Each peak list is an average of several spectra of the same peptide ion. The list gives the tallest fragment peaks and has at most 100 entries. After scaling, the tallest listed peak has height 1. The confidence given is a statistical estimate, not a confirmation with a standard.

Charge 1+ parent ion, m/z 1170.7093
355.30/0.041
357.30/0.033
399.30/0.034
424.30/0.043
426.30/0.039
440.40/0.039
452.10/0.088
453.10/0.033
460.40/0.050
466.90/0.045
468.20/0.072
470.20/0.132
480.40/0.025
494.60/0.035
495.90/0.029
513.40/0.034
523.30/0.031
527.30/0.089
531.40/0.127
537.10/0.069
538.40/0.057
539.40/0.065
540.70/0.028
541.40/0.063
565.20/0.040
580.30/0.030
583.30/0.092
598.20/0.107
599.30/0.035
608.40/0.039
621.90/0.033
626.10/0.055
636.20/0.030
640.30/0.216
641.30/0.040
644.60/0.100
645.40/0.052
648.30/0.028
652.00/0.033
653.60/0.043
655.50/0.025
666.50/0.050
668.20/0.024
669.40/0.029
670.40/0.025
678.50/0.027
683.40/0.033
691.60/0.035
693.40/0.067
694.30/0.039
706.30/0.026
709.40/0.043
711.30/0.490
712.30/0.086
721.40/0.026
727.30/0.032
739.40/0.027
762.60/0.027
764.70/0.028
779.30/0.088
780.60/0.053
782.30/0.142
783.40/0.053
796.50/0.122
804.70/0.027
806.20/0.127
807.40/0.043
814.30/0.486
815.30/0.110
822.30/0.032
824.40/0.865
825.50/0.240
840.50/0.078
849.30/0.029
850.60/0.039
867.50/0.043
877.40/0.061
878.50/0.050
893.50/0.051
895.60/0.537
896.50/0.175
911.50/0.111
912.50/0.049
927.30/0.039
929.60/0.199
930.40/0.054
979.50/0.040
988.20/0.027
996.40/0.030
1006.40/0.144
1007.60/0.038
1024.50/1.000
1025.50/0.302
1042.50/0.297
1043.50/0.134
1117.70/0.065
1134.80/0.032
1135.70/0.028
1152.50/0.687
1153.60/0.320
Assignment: LKDGLLAIAEK
P(correct): 98%
PTMs: none
Theoretical neutral mass: 1169.7020 Da
Bond coverage: 8 of 10
Organism: Escherichia coli
Stretches of unproven order: L1-K2, G4-L5
Fragment annotation: y5 (531.40); y8 (814.30); y9 (929.60); b5 (527.30); b6 (640.30); b7 (711.30); b8 (824.40); b9 (895.60); b10 (1024.50); y9-H2O (911.50); b10-H2O (1006.40); y8-H2O or a8 (796.50); p-H2O (1152.50); b6 13C (641.30); b7 13C (712.30); y8 13C (815.30); b8 13C (825.50); b9 13C (896.50); y9-H2O 13C (912.50); y9 13C (930.40); b10-H2O 13C (1007.60); b10 13C (1025.50)

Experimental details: The material is from Escherichia coli. Dissociation method: CID. The fragment scans are low resolution (about ±0.5 m/z).